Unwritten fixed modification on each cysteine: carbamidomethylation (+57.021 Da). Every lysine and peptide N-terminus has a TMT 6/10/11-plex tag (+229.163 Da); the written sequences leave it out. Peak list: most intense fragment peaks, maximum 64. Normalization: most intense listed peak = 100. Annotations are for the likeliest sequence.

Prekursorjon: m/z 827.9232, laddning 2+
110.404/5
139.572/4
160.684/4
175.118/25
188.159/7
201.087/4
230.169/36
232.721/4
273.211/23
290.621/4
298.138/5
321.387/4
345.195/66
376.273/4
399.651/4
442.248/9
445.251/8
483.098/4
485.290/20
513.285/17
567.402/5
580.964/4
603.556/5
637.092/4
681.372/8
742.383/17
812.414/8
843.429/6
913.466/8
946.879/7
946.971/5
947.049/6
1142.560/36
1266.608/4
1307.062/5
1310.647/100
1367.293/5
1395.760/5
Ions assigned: 175.118 -> y1 +R, 445.251 -> y5, 742.383 -> y8 +PAE, 843.429 -> y9 +T, 1142.560 -> y12 +PAM, 1310.647 -> y14 +PA, 345.195 -> b1 +D, 442.248 -> b2 +P, 513.285 -> b3 +A, 681.372 -> b5 +PA, 812.414 -> b6 +M, 913.466 -> b7 +T, 485.290 -> a3, 201.087 -> int AE, 298.138 -> int PAE, 230.169 -> tag ion
Assignment: DPAPAMTPAEAGAAR
ID confidence: confident
Molecular formula: C67[13C]4H116N19[15N]O23S | Theoretical neutral mass: 1653.8347 Da | Mass error: -1.8 ppm | Matched intensity: 75% | Source protein: Uncharacterized protein (CHLRE_04g228550v5, A0A2K3DUU5) | Position in protein: 1259-1273 | Taxon: Chlamydomonas reinhardtii | Observed mass: 1653.832 Da

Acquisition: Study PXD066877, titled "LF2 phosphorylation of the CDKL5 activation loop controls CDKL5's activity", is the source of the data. Derived from Chlamydomonas reinhardtii. The study asks how the kinase CDKL5 (LF5) is activated by LF2 and how its loss changes cilia in Chlamydomonas. Purified flagella from wild type and lf5 mutant cells, along with CDKL5 mutant and rescued strains, were compared by TMT-labelled proteomics and phosphoproteomics. Each run holds a TMT mix of several strains. Sample details: method: TMT 6-plex, Q Exactive Plus. The protease here was trypsin. MS2 fragmentation method: HCD.